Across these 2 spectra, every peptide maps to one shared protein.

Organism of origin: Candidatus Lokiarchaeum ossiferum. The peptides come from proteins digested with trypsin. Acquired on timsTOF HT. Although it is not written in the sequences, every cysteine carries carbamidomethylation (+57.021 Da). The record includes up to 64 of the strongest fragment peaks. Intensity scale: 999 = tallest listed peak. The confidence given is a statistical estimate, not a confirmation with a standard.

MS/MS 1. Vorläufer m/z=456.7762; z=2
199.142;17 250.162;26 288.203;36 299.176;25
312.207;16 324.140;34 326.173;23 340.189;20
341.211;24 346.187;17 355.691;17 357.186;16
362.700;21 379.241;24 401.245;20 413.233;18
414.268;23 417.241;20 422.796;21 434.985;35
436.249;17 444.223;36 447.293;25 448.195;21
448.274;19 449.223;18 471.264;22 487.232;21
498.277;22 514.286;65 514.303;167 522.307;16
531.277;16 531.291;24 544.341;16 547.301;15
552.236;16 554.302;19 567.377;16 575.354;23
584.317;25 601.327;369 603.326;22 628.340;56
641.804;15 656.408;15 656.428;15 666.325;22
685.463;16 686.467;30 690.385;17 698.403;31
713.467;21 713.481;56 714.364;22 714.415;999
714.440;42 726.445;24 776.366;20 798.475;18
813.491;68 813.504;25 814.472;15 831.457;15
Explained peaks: y2 +LR at 288.203, y3 +E at 417.241, y4 +P at 514.303, y5 +S at 601.327, y6 +L at 714.415, y7 +V at 813.491, b2 +VV at 199.142, parent-NH3^2 at 448.274, int. PEL at 340.189
ID: VVLSPELR (firm, 99%)

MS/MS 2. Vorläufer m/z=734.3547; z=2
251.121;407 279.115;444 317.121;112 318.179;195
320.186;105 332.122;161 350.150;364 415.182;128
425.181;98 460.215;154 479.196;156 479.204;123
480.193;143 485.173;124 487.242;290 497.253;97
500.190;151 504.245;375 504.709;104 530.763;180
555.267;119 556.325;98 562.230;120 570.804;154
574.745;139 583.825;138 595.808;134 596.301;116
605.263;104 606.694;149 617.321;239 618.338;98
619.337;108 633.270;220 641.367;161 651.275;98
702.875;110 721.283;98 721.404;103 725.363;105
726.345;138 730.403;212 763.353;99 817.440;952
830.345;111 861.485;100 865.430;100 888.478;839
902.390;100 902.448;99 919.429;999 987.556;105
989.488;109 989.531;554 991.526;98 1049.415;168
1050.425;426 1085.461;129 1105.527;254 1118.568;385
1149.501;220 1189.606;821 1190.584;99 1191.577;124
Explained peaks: y4 at 504.245, y5 +L at 617.321, y6 +I at 730.403, y7 +S at 817.440, y8 +A at 888.478, y9 +T at 989.531, y10 +E at 1118.568, y11 +A at 1189.606, b2 +FM at 279.115, b3 +A at 350.150, b4 +E at 479.196, b6 +TA at 651.275, b5-H2O at 562.230, b6-H2O at 633.270, a2 at 251.121, parent-H2O^2 at 725.363
ID: FMAETASILNQDK (firm, 99%)

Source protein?
Quinolinate synthase (NEF87_000739, A0ABY6HLR3).

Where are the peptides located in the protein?
FMAETASILNQDK (61-73), VVLSPELR (74-81).

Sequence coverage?
7% of the protein: 21 of 313 residues.